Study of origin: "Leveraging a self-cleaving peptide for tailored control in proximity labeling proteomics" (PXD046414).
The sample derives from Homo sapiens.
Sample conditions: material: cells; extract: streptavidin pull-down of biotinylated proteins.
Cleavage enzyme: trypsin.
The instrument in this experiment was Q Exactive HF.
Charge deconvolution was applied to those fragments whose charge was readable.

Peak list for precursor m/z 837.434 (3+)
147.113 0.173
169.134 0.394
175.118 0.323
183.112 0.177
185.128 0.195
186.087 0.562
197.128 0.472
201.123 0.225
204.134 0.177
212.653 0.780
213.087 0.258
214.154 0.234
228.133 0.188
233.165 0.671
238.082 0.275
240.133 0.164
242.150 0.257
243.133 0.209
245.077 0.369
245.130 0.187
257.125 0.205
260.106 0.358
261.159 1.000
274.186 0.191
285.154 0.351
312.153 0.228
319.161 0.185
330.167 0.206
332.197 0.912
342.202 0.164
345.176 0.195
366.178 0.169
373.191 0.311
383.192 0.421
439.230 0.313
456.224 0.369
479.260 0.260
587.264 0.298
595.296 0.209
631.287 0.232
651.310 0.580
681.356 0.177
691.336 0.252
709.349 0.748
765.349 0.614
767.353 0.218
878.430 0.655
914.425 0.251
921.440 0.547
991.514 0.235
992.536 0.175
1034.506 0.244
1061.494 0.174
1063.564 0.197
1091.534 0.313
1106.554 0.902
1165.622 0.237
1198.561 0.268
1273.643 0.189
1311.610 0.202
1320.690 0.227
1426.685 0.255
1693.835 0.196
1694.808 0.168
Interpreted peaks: 175.118 [y1+], 439.230 [y3+], 651.310 [y5+], 765.349 [y6+], 878.430 [y7+], 991.514 [y8+], 1106.554 [y9+], 1320.690 [y11+], 366.178 [b3+], 479.260 [b4+], 240.133 [b4++], 709.349 [b6+], 921.440 [b8+], 1034.506 [b9+], 1091.534 [b10+], 691.336 [b6-H2O+], 1273.643 [b12-H2O+], 681.356 [a6+], 312.153 [internal TID-H2O], 330.167 [internal TID], 342.202 [internal DLL], 383.192 [internal PDLG]
Top hit: HDLLTEPDLGVTIDLINPDTYR
Chance of being right: 0.99
Also possible: none in contention
Formula: C111H176N28O38 | Calculated mass: 2509.2700 Da | Cleavages seen: 14 of 21 | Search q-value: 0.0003 | Observed mass: 2509.280 Da | Residues whose order the peaks leave open: H1-L3, T5-E6, P7-D8, T12-I13, P18-D19, T20-Y21